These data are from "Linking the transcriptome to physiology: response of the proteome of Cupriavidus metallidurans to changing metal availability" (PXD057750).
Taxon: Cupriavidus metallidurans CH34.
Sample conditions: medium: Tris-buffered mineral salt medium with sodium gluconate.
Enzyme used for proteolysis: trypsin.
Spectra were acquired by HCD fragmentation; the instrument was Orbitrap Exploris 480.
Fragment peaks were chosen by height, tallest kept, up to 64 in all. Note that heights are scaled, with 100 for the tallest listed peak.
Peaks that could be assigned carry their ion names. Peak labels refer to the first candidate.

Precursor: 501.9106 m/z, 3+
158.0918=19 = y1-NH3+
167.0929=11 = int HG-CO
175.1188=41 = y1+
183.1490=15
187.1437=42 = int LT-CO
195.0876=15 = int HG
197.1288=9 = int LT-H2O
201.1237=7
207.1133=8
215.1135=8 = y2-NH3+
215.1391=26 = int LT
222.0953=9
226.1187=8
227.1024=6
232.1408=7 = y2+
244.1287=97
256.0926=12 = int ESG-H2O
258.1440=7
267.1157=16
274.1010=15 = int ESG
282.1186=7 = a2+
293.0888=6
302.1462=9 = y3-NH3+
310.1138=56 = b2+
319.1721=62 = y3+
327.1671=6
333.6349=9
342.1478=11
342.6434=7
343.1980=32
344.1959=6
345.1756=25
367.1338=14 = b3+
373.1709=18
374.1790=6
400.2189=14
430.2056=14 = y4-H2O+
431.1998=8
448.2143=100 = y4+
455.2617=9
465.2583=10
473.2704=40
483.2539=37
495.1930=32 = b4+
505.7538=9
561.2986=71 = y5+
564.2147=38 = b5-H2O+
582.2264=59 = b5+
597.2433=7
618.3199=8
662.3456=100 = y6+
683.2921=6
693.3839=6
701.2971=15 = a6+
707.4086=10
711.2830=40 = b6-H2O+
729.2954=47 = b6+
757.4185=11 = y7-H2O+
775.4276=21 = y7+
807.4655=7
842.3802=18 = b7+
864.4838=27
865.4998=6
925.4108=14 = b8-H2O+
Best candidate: (+57.02)-DHGQSFLTLESGR
Conf.: more likely than not
Other possibilities: DH(+57.02)GQSFLTLESGR, less likely